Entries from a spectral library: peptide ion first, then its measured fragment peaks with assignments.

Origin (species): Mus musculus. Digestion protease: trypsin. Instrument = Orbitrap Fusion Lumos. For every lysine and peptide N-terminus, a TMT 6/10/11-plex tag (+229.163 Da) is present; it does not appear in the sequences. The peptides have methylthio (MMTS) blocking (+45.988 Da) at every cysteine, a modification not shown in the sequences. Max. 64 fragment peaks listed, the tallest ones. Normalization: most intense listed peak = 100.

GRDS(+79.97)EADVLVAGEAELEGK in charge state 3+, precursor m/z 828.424
    102.055[13] <imm. E>
    136.076[10]
    169.097[11]
    173.092[15]
    178.324[36]
    199.108[56]
    201.087[15]
    227.103[61]
    230.170[56] <intact tag>
    241.082[13]
    259.092[16]
    280.129[9]
    356.145[32]
    376.276[23] <y1>
    415.797[8]
    433.297[30] <y2>
    469.297[11]
    471.728[18] <b7-H3PO4²⁺>
    473.328[20]
    520.716[46] <b7²⁺>
    521.262[10] <b8-H3PO4²⁺>
    542.875[12]
    556.253[18]
    562.340[21] <y3>
    570.250[33] <b8²⁺>
    577.804[14] <b9-H3PO4²⁺>
    593.366[26]
    626.793[26] <b9²⁺>
    627.339[10] <b4-H3PO4>
    657.377[11]
    675.424[23] <y4>
    676.327[16] <b10²⁺>
    685.379[11]
    685.714[43]
    686.048[86]
    723.058[12]
    726.483[11]
    729.061[10]
    736.941[10]
    761.413[34]
    800.963[17]
    801.463[19]
    804.466[11] <y5>
    822.103[15]
    825.467[11]
    850.497[21]
    875.503[15] <y6>
    915.018[10]
    915.519[17]
    919.034[11]
    949.502[8]
    950.005[12]
    961.457[8] <b16²⁺>
    979.537[8]
    980.040[15]
    1028.066[47]
    1028.567[100]
    1061.564[17] <y8>
    1084.082[9]
    1093.088[9]
    1132.603[23] <y9>
    1142.116[13]
    1185.721[11]
    1898.995[8]
Posterior probability: 90%

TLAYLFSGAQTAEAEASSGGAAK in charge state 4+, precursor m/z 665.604
    101.071[5] <imm. Q>
    102.055[7] <imm. E>
    120.080[48] <imm. F>
    136.075[8] <imm. Y>
    145.060[5] <int(SG)>
    173.092[5] <int(TA)>
    178.324[20]
    201.086[14] <int(AE)>
    212.102[5]
    217.097[5]
    230.170[12] <intact tag>
    257.124[4] <int(GAQ)>
    272.124[6] <int(AEA)>
    274.118[6]
    312.118[4]
    344.156[5] <int(SGAQ)>
    376.275[64] <y1>
    396.246[12]
    444.301[8] <b2>
    447.312[75] <y2>
    469.780[9]
    484.203[5]
    489.359[22]
    515.338[38] <b3>
    518.349[22] <y3>
    532.801[8]
    575.370[37] <y4>
    602.443[5]
    609.327[8]
    632.392[49] <y5>
    634.376[6]
    650.407[5] <a4>
    678.401[95] <b4>
    682.873[11]
    692.380[6]
    718.392[5]
    719.424[27] <y6>
    729.387[4]
    730.381[7]
    746.496[9]
    763.417[9]
    763.492[5] <a5>
    770.436[5]
    782.913[5]
    783.413[6]
    791.485[100] <b5>
    793.908[14]
    806.456[26] <y7>
    857.935[5]
    872.452[5]
    877.493[14] <y8>
    886.448[31]
    938.553[25] <b6>
    1006.536[9] <y9>
    1007.487[8]
    1025.586[11] <b7>
    1064.596[4] <b8-H2O>
    1077.573[7] <y10>
    1082.606[8] <b8>
    1136.529[18]
    1153.643[16] <b9>
    1206.613[4] <y11>
    1281.700[4] <b10>
    1375.654[6]
Posterior probability: 99%

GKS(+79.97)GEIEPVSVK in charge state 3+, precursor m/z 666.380
    169.133[3]
    230.170[14] <intact tag>
    259.092[3]
    260.204[2]
    357.239[9] <b3-H3PO4²⁺>
    376.275[14] <y1>
    379.752[4] <y5²⁺>
    385.750[2] <b4-H3PO4²⁺>
    436.273[3]
    445.279[2]
    450.271[11] <b5-H3PO4²⁺>
    459.276[4]
    475.344[4] <y2>
    481.300[3]
    485.262[2]
    492.815[4]
    499.259[6] <b5²⁺>
    506.813[5] <b6-H3PO4²⁺>
    541.804[3]
    555.802[3] <b6²⁺>
    556.331[3] <y8-H2O²⁺>
    556.665[5]
    557.337[5]
    557.838[5]
    562.376[17] <y3>
    571.334[15] <b7-H3PO4²⁺>
    580.341[10]
    606.325[2]
    607.648[3]
    619.861[3] <b8-H3PO4²⁺>
    620.323[8] <b7²⁺>
    627.718[3]
    628.052[9]
    633.721[34] <prec-H3PO4³⁺>
    634.056[100]
    639.725[15]
    640.060[39]
    660.372[5] <prec-H2O³⁺>
    660.707[7] <prec-NH3³⁺>
    661.445[4] <y4>
    669.394[2] <b9-H3PO4²⁺>
    669.896[3] <b9-H3PO4²⁺ iso1>
    720.945[4]
    721.447[6]
    758.497[24] <y5>
    797.886[2]
    834.494[5]
    846.403[5]
    846.904[9]
    862.509[3]
    869.528[2] <y6-H2O>
    871.015[3]
    871.517[12]
    880.521[3]
    881.022[3]
    887.538[5] <y6>
    895.018[2]
    921.001[3]
    1000.623[2] <y7>
    1001.624[3] <y7 iso1>
    1141.660[3] <b7-H3PO4>
    1142.663[3] <b7-H3PO4 iso1>
    1186.685[2] <y9>
    1187.688[2] <y9 iso1>
Posterior probability: 99%